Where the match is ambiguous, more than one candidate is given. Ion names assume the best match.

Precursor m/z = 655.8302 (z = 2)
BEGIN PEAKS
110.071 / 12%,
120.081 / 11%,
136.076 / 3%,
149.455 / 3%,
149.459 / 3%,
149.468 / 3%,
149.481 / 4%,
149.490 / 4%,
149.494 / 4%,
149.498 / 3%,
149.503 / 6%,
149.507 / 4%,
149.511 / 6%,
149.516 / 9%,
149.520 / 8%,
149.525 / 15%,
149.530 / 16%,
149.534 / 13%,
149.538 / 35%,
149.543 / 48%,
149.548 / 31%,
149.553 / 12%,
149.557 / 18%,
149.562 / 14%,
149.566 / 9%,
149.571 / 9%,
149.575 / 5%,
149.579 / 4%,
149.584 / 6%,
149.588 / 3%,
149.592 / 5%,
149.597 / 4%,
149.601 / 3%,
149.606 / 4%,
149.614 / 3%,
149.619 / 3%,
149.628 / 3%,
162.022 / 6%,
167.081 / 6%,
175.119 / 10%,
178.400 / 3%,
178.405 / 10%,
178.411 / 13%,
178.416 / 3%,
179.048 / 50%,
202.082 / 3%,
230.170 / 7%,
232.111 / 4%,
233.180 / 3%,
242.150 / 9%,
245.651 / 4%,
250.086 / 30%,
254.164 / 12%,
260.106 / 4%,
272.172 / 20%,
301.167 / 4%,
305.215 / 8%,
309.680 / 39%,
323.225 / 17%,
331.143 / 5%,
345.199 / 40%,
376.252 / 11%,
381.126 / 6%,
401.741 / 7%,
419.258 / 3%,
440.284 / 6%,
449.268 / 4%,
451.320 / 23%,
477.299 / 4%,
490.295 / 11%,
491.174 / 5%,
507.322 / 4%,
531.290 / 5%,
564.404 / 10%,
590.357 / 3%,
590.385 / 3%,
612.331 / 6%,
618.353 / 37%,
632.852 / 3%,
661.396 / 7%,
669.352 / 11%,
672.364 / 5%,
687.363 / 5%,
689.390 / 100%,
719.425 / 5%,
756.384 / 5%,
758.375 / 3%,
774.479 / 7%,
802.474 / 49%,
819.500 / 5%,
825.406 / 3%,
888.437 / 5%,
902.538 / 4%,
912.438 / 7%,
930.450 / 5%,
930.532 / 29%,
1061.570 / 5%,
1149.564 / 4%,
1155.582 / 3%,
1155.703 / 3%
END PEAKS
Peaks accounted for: {"179.048": "y1+ +C(cam)", "250.086": "y2+ +A", "381.126": "y3+ +M", "376.252": "b1+ +(tmtpro)-A", "490.295": "b2+ +N", "618.353": "b3+ +Q", "689.390": "b4+ +A", "802.474": "b5+ +I", "930.532": "b6+ +Q", "1061.570": "b7+ +M", "491.174": "y4-H2O+", "672.364": "b4-NH3+", "590.357": "a3+", "661.396": "a4+", "774.479": "a5+", "902.538": "a6+", "331.143": "internal-QMA", "305.215": "tag ion"}
Candidates: {"(tmtpro)-ANQAIQMAC(cam)": "near certain"}
Formula: C47[13C]7H92N14[15N]2O17S2 | Calculated mass: 1309.6443 Da | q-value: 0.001 | Precursor neutral mass: 1309.646 Da | Cleavage: one end was not made by the enzyme

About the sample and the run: Sample organism: Homo sapiens. The sample: strain: HCT116; material: cell lysate; extract: soluble fraction after 48-58 °C heat gradient; multiplexed treatments: water control, O-acetyl-ADP-ribose, ADP-ribose, nicotinamide, NAD, AMP (1 mM each). Protein cleavage by trypsin. Note that the data were acquired on Orbitrap Fusion Lumos with HCD fragmentation.